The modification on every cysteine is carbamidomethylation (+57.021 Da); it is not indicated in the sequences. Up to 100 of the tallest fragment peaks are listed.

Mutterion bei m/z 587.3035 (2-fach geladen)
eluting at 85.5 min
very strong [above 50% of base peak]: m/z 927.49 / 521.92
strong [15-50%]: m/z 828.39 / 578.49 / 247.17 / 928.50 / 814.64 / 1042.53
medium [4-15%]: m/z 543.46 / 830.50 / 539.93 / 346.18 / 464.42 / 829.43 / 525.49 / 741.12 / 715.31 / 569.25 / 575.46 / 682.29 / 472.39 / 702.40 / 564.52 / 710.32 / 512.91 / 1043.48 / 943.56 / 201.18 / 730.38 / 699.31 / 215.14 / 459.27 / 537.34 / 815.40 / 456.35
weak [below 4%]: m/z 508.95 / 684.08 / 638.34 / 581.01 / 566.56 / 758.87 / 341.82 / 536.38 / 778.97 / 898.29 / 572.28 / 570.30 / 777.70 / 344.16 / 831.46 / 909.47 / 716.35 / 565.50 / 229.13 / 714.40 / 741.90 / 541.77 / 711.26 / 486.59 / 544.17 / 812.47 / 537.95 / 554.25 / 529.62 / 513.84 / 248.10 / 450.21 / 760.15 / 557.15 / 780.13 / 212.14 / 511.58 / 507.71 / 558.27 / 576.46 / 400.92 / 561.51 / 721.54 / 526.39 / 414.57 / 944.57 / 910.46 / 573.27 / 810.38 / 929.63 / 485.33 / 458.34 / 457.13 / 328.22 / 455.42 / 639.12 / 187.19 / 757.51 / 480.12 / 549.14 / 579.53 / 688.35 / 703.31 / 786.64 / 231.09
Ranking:
* DDLKDQIVDL	99%
Modifications: none
Chemical formula: C50H84N12O20
Theoretical neutral mass: 1172.5925 Da
Precursor mass error: -0.0 ppm
Bonds covered: 7 of 9
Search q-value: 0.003
Protein: Keratin, type I cytoskeletal 9 (KRT9, P35527)
Location: 209-218
Organism: Homo sapiens
Observed mass: 1172.592 Da
Termini: one end was not made by the enzyme
Residues the ladder does not order: D5-Q6
What each peak is: 927.49 (b8), 521.92 (b9^2), 828.39 (b7), 578.49 (prec-H2O^2), 247.17 (y2), 928.50 (b8 13C), 1042.53 (b9), 830.50 (y7), 346.18 (y3), 464.42 (b8^2), 829.43 (b7 13C), 715.31 (b6), 702.40 (y6), 1043.48 (b9 13C), 943.56 (y8), 459.27 (y4), 344.16 (b3), 831.46 (y7 13C), 909.47 (b8-H2O), 716.35 (b6 13C), 229.13 (y2-H2O), 812.47 (y7-H2O), 944.57 (y8 13C), 703.31 (y6 13C)

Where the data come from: Sample source (organism): Homo sapiens. Sample conditions: method: Orbitrap Fusion Lumos, chymotrypsin digest, CID. Digested with chymotrypsin. The peptide ions were fragmented by CID. Fragments were measured at unit resolution, so match them within 0.5 m/z.